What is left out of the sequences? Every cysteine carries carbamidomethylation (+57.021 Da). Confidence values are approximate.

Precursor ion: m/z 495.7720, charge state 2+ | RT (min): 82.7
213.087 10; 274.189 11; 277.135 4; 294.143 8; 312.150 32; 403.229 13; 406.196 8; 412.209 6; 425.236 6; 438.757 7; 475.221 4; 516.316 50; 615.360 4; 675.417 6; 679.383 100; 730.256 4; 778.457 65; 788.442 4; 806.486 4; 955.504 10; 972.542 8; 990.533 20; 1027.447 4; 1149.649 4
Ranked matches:
#1 DPVYLEVR (prob. 0.99)
Modifications: none
Theoretical neutral mass: 989.5182 Da
Explained intensity: 82%
Measured neutral mass: 989.529 Da
Order not fixed by the main ion series: D1-P2, V7-R8
Assigned peaks:
mz,ion
213.087,b2
274.189,y2
294.143,b3-H2O
312.150,b3
403.229,y3
406.196,internal-YLE
475.221,b4
516.316,y4
679.383,y5
778.457,y6
990.533,p

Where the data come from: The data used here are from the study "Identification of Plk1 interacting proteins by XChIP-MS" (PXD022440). This one is from Xenopus laevis. Sample conditions: material: chromatin immunoprecipitate from sperm nuclei replicated in egg extract; extract: formaldehyde cross-linked chromatin immunoprecipitation, in-gel tryptic digest. The peptides come from proteins digested with trypsin. The spectra were recorded on TripleTOF 4600.